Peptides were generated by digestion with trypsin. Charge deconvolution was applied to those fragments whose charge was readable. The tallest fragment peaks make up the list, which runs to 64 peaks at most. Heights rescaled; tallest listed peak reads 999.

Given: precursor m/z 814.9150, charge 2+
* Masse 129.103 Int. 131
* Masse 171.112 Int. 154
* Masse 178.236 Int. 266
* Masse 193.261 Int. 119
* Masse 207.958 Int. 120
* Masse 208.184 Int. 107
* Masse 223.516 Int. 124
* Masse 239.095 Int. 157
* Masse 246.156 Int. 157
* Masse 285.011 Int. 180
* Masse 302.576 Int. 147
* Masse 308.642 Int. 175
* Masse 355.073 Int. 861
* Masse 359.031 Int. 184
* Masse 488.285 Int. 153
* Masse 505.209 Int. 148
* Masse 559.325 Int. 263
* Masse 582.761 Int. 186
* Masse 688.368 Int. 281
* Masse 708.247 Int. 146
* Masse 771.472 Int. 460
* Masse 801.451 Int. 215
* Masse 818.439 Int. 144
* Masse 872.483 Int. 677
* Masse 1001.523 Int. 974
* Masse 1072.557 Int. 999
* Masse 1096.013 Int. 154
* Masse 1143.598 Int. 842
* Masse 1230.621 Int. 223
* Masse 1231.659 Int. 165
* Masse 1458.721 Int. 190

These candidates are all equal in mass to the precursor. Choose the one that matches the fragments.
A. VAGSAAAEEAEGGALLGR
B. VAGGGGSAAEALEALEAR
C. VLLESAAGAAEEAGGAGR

The answer is VAGGGGSAAEALEALEAR, option B. Number of matched b and y ions: 2 for A, 12 for B and 0 for C.

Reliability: high, 99%
Matched peaks: y10 at 1072.56; y9 at 1001.52; y11 at 1143.60; y8 at 872.48; y6 at 688.37; y5 at 559.33; y12 at 1230.62; y7 at 801.45; y16 at 1458.72; y2 at 246.16; b2 at 171.11; y4 at 488.29